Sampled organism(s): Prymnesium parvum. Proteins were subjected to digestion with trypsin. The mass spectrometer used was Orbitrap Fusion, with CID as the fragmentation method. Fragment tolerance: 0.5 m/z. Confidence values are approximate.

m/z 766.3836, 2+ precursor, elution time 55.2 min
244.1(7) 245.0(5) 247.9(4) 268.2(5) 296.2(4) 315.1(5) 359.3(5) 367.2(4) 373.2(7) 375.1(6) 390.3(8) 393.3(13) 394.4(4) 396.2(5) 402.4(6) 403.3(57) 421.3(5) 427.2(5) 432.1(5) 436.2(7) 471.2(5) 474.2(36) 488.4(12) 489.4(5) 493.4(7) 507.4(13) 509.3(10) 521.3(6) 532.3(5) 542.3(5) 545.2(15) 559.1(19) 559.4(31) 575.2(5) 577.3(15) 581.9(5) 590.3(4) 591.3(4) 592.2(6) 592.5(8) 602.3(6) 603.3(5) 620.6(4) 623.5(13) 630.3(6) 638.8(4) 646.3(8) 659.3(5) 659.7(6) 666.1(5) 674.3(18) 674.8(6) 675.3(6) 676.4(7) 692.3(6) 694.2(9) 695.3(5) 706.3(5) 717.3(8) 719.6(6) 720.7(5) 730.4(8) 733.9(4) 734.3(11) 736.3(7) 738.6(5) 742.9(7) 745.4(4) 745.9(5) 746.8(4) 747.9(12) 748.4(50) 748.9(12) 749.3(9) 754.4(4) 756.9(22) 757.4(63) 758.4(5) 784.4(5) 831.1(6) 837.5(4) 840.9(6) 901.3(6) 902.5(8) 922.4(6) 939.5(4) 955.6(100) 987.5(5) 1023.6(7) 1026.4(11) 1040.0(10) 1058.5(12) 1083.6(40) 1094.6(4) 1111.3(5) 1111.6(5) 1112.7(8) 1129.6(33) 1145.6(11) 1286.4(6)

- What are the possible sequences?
  1) LATYGAPQNAAAPMR (confidence 99%)

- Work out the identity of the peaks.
  268.2 [b3-H2O], 403.3 [y3], 421.3 [a4], 474.2 [y4], 545.2 [y5], 559.4 [b6-H2O], 577.3 [b6], 646.3 [a7], 674.3 [b7], 730.4 [y7], 757.4 [prec-H2O++], 784.4 [b8-H2O], 955.6 [y9], 987.5 [b10], 1026.4 [y10], 1058.5 [b11], 1083.6 [y11], 1111.6 [b12-H2O], 1129.6 [b12]

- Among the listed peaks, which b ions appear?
  b6, b7, b10, b11 and b12.